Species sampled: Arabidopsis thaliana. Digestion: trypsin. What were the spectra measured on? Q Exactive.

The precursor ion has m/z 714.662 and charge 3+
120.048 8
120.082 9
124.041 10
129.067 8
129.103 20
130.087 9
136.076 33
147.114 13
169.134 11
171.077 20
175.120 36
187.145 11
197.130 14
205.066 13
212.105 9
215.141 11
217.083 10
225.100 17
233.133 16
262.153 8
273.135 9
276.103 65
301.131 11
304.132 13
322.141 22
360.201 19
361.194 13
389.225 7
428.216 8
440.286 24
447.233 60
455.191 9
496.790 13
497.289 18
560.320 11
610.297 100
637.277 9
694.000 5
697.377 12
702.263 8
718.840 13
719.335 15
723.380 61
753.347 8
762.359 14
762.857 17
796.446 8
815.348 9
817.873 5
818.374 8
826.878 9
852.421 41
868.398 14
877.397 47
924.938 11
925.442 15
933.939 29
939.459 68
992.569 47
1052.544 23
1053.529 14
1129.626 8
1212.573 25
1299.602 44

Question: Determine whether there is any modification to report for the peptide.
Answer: Yes, this peptide has oxidation on M3 and carbamidomethylation on C10.

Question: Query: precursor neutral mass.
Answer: 2140.964 Da, found by subtracting 1.00728 from the m/z and multiplying the difference by 3.

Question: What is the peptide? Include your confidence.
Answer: AGM(ox)ITESHSC(cam)LSELYSGQR (99%)

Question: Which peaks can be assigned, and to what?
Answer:
| m/z | ion |
|---|---|
| 129.067 | b_2 |
| 136.076 | Imm-Y |
| 175.120 | y_1 |
| 187.145 | internal IT-CO |
| 197.130 | internal IT-H2O |
| 205.066 | internal GM(ox) |
| 212.105 | b_3-CH4SO |
| 215.141 | internal IT |
| 217.083 | internal ES |
| 225.100 | internal SH |
| 276.103 | b_3 |
| 360.201 | y_3 |
| 447.233 | y_4 |
| 455.191 | internal TESH |
| 610.297 | y_5 |
| 718.840 | y_12^2 |
| 719.335 | y_12^2 13C |
| 723.380 | y_6 |
| 753.347 | y_13-H2O^2 |
| 762.359 | y_13^2 |
| 762.857 | y_13^2 13C |
| 817.873 | y_14-H2O^2 |
| 818.374 | y_14-NH3^2 |
| 826.878 | y_14^2 |
| 852.421 | y_7 |
| 868.398 | y_15-H2O^2 |
| 877.397 | y_15^2 |
| 924.938 | y_16-H2O^2 |
| 925.442 | y_16-NH3^2 |
| 933.939 | y_16^2 |
| 939.459 | y_8 |
| 1052.544 | y_9 |
| 1212.573 | y_10 |
| 1299.602 | y_11 |